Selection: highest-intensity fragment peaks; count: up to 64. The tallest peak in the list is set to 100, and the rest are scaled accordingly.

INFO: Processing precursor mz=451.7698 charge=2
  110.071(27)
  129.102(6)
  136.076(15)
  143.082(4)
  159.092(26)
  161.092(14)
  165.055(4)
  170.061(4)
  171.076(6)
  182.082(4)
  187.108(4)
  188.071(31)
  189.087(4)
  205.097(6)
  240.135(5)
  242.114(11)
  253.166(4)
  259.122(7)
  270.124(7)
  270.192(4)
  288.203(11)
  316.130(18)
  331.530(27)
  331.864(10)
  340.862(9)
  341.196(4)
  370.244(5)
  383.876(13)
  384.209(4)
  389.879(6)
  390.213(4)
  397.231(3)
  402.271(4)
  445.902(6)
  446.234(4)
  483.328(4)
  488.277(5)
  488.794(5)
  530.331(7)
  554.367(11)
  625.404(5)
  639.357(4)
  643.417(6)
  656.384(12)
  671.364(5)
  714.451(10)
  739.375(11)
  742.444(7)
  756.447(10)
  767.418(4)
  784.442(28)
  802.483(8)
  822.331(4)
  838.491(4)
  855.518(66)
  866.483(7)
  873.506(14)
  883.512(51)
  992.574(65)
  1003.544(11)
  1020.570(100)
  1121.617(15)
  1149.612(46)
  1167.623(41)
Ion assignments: 161.092 = y2 | 402.271 = y4 | 530.331 = y5 | 643.417 = y6 | 714.451 = y7 | 189.087 = b2 | 742.444 = b7 | 143.082 = y2-H2O | 171.076 = b2-H2O | 242.114 = b3-H2O
Sequence: TSALQKIAA (confidence 90%)
PTMs: none; Formula: C39H71N11O13; Explained intensity: 8%; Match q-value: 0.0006; Species: Homo sapiens; Stretches of unproven order: T1-S2, K6-I7
Apparently also in the isolation window: RTRLEQVHEW, charge 3, m/z 451.91; its peaks: 205.097 = y1 | 656.384 = b5 | 784.442 = b6 | 883.512 = b7 | 1020.570 = b8 | 1149.612 = b9

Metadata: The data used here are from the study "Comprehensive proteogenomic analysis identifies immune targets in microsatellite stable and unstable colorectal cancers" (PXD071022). organism=Homo sapiens. Sample conditions: material: primary tumor tissue (colon); clinical group: colorectal adenocarcinoma; extract: HLA class I peptides (W6/32 immunoprecipitation). The peptides under study were measured in the absence of a protease digestion step. Data were collected on Orbitrap Ascend.